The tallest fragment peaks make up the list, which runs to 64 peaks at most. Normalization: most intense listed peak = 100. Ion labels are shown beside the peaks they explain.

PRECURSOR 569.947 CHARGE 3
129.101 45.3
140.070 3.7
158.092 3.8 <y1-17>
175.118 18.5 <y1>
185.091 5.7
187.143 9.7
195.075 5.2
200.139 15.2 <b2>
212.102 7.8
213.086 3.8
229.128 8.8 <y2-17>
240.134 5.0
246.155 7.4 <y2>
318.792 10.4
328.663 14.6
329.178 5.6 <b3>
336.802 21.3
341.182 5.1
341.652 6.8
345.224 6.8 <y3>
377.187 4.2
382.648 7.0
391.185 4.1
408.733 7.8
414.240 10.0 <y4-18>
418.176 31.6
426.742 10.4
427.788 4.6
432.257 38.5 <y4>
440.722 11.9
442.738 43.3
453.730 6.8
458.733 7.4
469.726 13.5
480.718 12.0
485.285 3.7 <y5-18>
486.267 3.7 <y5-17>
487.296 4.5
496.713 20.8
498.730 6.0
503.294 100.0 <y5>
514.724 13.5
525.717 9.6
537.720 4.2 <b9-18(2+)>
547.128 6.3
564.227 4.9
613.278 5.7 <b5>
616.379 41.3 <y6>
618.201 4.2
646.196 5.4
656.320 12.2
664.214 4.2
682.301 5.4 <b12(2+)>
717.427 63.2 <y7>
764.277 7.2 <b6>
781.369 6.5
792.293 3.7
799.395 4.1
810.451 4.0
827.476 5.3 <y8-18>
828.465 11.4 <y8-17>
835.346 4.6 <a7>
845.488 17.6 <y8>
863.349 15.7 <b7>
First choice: AKEM(+15.99)HC(+47.98)VQTIASVAR [highly likely, 85%]
Theoretical neutral mass: 1706.8080 Da; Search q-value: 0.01; Source protein: GATOR2 complex protein WDR24 (WDR24, Q96S15); Position in protein: 242-256; Neutral mass: 1706.819 Da; Order taken from the database: A1-K2, M4-H5

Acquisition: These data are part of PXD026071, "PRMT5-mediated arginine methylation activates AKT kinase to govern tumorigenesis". Source species: Homo sapiens. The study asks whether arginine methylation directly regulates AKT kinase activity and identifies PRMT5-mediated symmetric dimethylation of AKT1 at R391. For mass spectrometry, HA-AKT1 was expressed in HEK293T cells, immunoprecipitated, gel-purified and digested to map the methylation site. Experimental condition: strain: HEK293T; material: cells; genotype: HA-AKT1 overexpression; time: 48 h post transfection; extract: HA immunoprecipitation, AKT1 gel band. The peptides come from proteins digested with trypsin. Spectra were recorded on Orbitrap Fusion Lumos using HCD fragmentation.